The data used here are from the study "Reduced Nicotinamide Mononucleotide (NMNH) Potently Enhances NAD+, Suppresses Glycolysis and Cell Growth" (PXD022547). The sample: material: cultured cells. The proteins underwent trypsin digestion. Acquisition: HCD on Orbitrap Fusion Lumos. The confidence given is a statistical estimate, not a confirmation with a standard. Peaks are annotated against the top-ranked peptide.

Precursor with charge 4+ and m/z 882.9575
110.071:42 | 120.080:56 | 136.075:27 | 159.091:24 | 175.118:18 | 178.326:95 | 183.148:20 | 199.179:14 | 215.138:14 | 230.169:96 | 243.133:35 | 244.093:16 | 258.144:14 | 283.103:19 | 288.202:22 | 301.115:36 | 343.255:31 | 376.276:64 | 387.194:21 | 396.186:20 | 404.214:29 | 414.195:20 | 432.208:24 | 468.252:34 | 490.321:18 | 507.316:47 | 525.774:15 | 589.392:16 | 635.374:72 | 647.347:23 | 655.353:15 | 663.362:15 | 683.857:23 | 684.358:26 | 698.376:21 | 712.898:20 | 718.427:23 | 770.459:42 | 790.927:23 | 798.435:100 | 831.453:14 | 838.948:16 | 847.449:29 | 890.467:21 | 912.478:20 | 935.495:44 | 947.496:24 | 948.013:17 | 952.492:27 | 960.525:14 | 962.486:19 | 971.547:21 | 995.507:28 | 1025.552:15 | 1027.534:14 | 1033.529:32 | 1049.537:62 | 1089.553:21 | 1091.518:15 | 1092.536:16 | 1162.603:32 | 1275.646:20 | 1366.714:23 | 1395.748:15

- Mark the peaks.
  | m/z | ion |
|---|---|
| 376.276 | y1 |
| 507.316 | y2 |
| 635.374 | y3 |
| 798.435 | y4 |
| 935.495 | y5 |
| 468.252 | y5^2 |
| 1049.537 | y6 |
| 1162.603 | y7 |
| 655.353 | y8^2 |
| 1366.714 | y9 |
| 683.857 | y9^2 |
| 790.927 | y11^2 |
| 947.496 | y14^2 |
| 847.449 | y18^3 |
| 890.467 | y19^3 |
| 952.492 | y20^3 |
| 995.507 | y21^3 |
| 432.208 | b5 |
| 244.093 | b3-H2O |
| 301.115 | b4-H2O |
| 414.195 | b5-H2O |
| 404.214 | a5 |
| 215.138 | int. TL |
| 243.133 | int. LE |
| 258.144 | int. SGL |
| 110.071 | imm H |
| 120.080 | imm F |
| 136.075 | imm Y |
| 159.091 | imm W |
| 230.169 | whole tag |
| 684.358 | y9^2 13C |

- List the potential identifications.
  SSSGLLEWESK(+229.16)SDALETLGFLNHYQMK(+229.16) 0.99

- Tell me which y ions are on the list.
  y1, y2, y3, y4, y5, y6, y7, y8, y9, y11, y14, y18, y19, y20 and y21.

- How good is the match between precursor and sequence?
  Compared with the calculated m/z (882.9576), the error amounts to -0.1 ppm.